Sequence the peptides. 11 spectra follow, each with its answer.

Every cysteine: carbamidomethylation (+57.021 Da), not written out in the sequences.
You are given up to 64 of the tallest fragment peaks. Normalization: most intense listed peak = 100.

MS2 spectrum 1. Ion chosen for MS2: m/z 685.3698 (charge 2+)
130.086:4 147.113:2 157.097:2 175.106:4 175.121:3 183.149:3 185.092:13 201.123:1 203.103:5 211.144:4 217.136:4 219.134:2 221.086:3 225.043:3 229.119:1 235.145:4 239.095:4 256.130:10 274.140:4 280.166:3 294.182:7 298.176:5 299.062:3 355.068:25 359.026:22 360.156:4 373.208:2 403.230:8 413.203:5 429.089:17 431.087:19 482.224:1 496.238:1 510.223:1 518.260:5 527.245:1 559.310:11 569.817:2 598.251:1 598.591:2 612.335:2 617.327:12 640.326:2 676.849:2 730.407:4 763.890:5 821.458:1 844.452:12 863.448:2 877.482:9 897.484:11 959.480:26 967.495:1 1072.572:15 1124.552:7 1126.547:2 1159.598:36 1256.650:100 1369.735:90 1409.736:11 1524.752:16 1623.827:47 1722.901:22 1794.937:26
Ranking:
1) IPSIDNIVDLDR - firm
Modified residues: none
Error: +0.1 ppm
Explained intensity: 49%
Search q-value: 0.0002
Residues whose order the peaks leave open: L10-D11
Fragment ions: 175.121 y1; 403.230 y3; 518.260 y4; 617.327 y5; 730.407 y6; 844.452 y7; 959.480 y8; 1072.572 y9; 1159.598 y10; 1256.650 y11; 211.144 b2; 298.176 b3; 640.326 b6; 280.166 b3-H2O; 183.149 a2; 612.335 a6; 676.849 p-NH3²⁺; 1369.735 p; 413.203 int PSID; 527.245 int PSIDN

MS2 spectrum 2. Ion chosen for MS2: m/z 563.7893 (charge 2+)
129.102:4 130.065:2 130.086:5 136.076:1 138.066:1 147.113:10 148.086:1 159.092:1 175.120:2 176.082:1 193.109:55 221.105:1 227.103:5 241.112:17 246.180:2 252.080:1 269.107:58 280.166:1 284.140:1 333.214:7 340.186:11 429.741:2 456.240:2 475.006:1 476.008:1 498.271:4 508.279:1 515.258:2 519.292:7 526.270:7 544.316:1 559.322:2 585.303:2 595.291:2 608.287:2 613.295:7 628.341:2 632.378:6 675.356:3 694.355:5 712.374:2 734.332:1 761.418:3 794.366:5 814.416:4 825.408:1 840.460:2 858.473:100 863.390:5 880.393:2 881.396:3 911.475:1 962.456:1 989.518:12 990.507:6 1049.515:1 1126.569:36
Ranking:
1) HMPELWSVK - firm
Modified residues: none
Error: -0.0 ppm
Explained intensity: 72%
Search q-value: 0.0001
Protein match: Exonuclease 3'-5' domain-containing protein 2 (LOC113493047, A0A7E5VEA2)
Taxon: Trichoplusia ni
Residues whose order the peaks leave open: none
Fragment ions: 147.113 y1; 246.180 y2; 333.214 y3; 519.292 y4; 632.378 y5; 761.418 y6; 858.473 y7; 429.741 y7²⁺; 989.518 y8; 269.107 b2; 608.287 b5; 794.366 b6; 881.396 b7; 129.102 y1-H2O; 130.086 y1-NH3; 840.460 y7-H2O; 863.390 b7-H2O; 962.456 b8-H2O; 241.112 a2; 1126.569 p; 227.103 int PE; 340.186 int PEL; 613.295 int PELWS; 159.092 Imm-W

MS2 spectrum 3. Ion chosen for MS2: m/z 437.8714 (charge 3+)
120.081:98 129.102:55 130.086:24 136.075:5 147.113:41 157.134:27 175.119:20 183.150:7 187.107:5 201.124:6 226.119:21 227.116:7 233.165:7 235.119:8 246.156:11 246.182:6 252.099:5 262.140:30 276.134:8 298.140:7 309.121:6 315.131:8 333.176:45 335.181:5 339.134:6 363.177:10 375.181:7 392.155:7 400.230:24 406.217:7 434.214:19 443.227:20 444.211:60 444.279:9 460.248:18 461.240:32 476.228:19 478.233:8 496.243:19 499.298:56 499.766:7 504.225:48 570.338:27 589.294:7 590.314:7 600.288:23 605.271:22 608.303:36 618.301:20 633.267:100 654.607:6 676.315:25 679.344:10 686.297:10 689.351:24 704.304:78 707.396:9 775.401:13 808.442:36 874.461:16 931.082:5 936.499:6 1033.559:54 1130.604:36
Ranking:
1) SRMEEAFQADK - firm
Modified residues: none
Error: -0.1 ppm
Explained intensity: 54%
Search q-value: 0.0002
Residues whose order the peaks leave open: S1-M3
Fragment ions: 147.113 y1; 262.140 y2; 333.176 y3; 461.240 y4; 608.303 y5; 679.344 y6; 375.181 b3; 504.225 b4; 633.267 b5; 704.304 b6; 129.102 y1-H2O; 130.086 y1-NH3; 443.227 y4-H2O; 444.211 y4-NH3; 227.116 b2-NH3; 686.297 b6-H2O; 476.228 a4; 605.271 a5; 276.134 int FQ; 315.131 int QAD; 120.081 Imm-F

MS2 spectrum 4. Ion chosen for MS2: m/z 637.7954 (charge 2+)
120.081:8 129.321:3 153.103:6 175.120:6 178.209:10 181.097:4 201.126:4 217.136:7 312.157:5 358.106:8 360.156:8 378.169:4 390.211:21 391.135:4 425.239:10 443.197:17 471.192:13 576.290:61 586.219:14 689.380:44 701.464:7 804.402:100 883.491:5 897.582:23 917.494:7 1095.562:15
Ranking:
1) [Gln->pyro-Glu]-QDMIDLWNTR - firm
Modified residues: cyclisation to pyroglutamate on the N-terminus
Error: +0.1 ppm
Explained intensity: 70%
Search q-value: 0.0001
Protein match: Large ribosomal subunit protein bL20m (LOC113502484, A0A7E5WGN9)
Taxon: Trichoplusia ni
Residues whose order the peaks leave open: Q1-M3, N8-T9
Fragment ions: 175.120 y1; 390.211 y3; 576.290 y4; 689.380 y5; 804.402 y6; 917.494 y7; 358.106 b3; 471.192 b4; 586.219 b5; 443.197 a4

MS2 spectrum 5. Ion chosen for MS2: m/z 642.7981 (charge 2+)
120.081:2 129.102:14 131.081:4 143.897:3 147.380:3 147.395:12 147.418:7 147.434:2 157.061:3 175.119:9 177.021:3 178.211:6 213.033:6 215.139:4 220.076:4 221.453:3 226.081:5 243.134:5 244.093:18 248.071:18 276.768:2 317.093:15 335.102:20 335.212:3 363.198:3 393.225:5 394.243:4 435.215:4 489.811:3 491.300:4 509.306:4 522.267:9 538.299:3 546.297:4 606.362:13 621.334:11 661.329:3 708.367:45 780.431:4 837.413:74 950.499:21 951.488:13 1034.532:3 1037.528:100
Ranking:
1) SCSIESVEFAR - firm
Modified residues: only the fixed ones
Error: +0.0 ppm
Explained intensity: 68%
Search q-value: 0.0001
Protein match: Carnitine O-acetyltransferase (LOC113501564, A0A7E5WDR2)
Taxon: Trichoplusia ni
Residues whose order the peaks leave open: S1-C2, F9-A10
Fragment ions: 175.119 y1; 393.225 y3; 522.267 y4; 621.334 y5; 708.367 y6; 837.413 y7; 950.499 y8; 1037.528 y9; 248.071 b2; 335.102 b3; 317.093 b3-H2O; 220.076 a2; 215.139 int IE-CO; 243.134 int IE; 120.081 Imm-F

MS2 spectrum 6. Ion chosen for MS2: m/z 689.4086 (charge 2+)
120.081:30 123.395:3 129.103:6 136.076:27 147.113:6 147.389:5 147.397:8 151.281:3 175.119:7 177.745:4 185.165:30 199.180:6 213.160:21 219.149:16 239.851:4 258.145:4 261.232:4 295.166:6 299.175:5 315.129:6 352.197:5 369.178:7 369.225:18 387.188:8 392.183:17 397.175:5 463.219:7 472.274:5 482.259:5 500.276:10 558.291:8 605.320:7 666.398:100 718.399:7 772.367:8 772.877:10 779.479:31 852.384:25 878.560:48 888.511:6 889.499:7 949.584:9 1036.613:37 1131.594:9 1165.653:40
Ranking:
1) VIESAVLPSLPPR - firm
Modified residues: none
Error: -0.1 ppm
Explained intensity: 59%
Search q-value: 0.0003
Protein match: Spectrin beta chain, non-erythrocytic 1 isoform X1 (LOC113507246, A0A7E5WZP3)
Taxon: Trichoplusia ni
Residues whose order the peaks leave open: V1-I2, P8-L10
Fragment ions: 175.119 y1; 369.225 y3; 666.398 y6; 779.479 y7; 878.560 y8; 949.584 y9; 1036.613 y10; 1165.653 y11; 213.160 b2; 500.276 b5; 352.197 y3-NH3; 482.259 b5-H2O; 185.165 a2; 472.274 a5; 258.145 int SAV; 387.188 int ESAV

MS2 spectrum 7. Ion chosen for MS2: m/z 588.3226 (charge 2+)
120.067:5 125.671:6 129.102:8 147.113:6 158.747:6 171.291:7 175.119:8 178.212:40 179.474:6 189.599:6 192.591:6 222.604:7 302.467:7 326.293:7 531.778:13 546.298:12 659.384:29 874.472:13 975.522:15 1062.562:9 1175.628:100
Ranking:
1) ISTSQLEGGKR - firm
Modified residues: none
Error: +0.0 ppm
Explained intensity: 32%
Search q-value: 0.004
Residues whose order the peaks leave open: S4-Q5, E7-K10
Fragment ions: 175.119 y1; 546.298 y5; 659.384 y6; 874.472 y8; 975.522 y9; 1062.562 y10; 531.778 y10²⁺

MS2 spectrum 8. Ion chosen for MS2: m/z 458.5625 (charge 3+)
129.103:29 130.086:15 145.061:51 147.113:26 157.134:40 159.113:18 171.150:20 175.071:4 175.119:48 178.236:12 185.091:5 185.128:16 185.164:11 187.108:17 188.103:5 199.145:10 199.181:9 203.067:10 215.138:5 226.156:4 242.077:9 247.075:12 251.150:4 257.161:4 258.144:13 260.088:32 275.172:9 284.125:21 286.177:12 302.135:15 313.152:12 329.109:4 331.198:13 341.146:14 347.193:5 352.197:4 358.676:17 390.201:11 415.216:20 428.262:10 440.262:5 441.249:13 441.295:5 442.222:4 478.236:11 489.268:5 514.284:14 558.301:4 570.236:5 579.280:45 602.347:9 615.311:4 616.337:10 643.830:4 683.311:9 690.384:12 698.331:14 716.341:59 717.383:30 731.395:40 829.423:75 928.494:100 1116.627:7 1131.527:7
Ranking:
1) SGDSVVIHTMAEK - firm
Modified residues: none
Error: +0.0 ppm
Explained intensity: 63%
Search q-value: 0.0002
Protein match: Exosome complex component RRP45 (LOC113508514, A0A7E5X2G7)
Taxon: Trichoplusia ni
Residues whose order the peaks leave open: A11-E12
Fragment ions: 147.113 y1; 347.193 y3; 478.236 y4; 579.280 y5; 716.341 y6; 358.676 y6²⁺; 829.423 y7; 415.216 y7²⁺; 928.494 y8; 514.284 y9²⁺; 615.311 y11²⁺; 643.830 y12²⁺; 145.061 b2; 260.088 b3; 129.103 y1-H2O; 130.086 y1-NH3; 258.144 y2-H2O; 698.331 y6-H2O; 242.077 b3-H2O; 329.109 b4-H2O; 159.113 int SV-CO; 171.150 int VV-CO; 175.071 int DS-CO; 187.108 int SV; 199.145 int VV; 203.067 int DS; 251.150 int IH; 284.125 int DSV-H2O; 286.177 int SVV; 302.135 int DSV; 352.197 int IHT

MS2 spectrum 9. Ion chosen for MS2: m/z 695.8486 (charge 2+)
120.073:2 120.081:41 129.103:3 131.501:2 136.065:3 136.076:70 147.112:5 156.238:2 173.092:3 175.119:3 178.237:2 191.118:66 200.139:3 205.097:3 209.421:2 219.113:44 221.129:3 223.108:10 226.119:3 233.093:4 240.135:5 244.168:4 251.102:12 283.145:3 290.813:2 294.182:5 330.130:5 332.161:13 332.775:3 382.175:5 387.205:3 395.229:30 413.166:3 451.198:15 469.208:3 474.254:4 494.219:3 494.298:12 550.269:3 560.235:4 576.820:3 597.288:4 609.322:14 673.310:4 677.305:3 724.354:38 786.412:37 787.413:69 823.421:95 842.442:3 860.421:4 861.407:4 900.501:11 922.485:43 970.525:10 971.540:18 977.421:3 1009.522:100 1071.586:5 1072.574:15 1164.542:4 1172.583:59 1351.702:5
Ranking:
1) AFYSVVDDVTFK - firm
Modified residues: none
Error: +0.7 ppm
Explained intensity: 71%
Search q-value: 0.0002
Protein match: Bumetanide-sensitive sodium-(Potassium)-chloride cotransporter (LOC113503510, A0A7E5WKW8)
Taxon: Trichoplusia ni
Residues whose order the peaks leave open: A1-F2
Fragment ions: 147.112 y1; 294.182 y2; 395.229 y3; 494.298 y4; 609.322 y5; 724.354 y6; 823.421 y7; 922.485 y8; 1009.522 y9; 1172.583 y10; 219.113 b2; 382.175 b3; 469.208 b4; 129.103 y1-H2O; 451.198 b4-H2O; 550.269 b5-H2O; 191.118 a2; 223.108 int YS-CO; 233.093 int YS-H2O; 251.102 int YS; 330.130 int VDD; 120.081 Imm-F; 136.076 Imm-Y

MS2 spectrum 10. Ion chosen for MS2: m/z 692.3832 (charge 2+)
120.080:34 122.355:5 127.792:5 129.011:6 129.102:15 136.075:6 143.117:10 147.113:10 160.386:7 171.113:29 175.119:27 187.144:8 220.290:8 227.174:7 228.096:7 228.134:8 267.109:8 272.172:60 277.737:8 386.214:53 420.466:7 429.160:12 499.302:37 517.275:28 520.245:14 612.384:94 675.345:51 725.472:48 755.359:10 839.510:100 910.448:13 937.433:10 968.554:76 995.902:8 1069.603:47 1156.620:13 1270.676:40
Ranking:
1) LGGSTENLLLNPR - firm
Modified residues: none
Error: +0.1 ppm
Explained intensity: 71%
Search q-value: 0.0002
Protein match: Uncharacterized protein LOC113502889 isoform X1 (LOC113502889, A0A7E5WIB8)
Taxon: Trichoplusia ni
Residues whose order the peaks leave open: none
Fragment ions: 175.119 y1; 272.172 y2; 386.214 y3; 499.302 y4; 612.384 y5; 725.472 y6; 839.510 y7; 968.554 y8; 1069.603 y9; 1156.620 y10; 1270.676 y12; 171.113 b2; 228.134 b3; 755.359 b8-NH3; 143.117 a2; 227.174 int LL

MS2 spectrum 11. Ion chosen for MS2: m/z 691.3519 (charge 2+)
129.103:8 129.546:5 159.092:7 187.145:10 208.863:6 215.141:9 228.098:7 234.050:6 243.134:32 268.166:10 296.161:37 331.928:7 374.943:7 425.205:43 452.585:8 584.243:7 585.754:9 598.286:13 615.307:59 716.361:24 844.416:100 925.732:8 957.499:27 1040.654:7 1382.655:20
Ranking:
1) [Gln->pyro-Glu]-QALELGATPNQEK - good
Modified residues: cyclisation to pyroglutamate on the N-terminus
Error: +0.5 ppm
Explained intensity: 76%
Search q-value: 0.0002
Residues whose order the peaks leave open: Q1-L3, G6-A7, P9-K13
Fragment ions: 615.307 y5; 716.361 y6; 844.416 y8; 957.499 y9; 296.161 b3; 425.205 b4; 129.103 y1-H2O; 598.286 y5-NH3; 268.166 a3; 215.141 int LE-CO; 243.134 int LE

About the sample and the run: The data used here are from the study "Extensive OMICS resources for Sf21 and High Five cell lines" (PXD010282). The study covers Spodoptera frugiperda and Trichoplusia ni. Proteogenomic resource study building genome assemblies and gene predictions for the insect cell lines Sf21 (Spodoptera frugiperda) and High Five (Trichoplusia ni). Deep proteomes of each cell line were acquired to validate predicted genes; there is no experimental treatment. Proteolysis was carried out with trypsin. These are deconvoluted peaks, so an ion of higher charge, the precursor included, can appear at its 1+ m/z.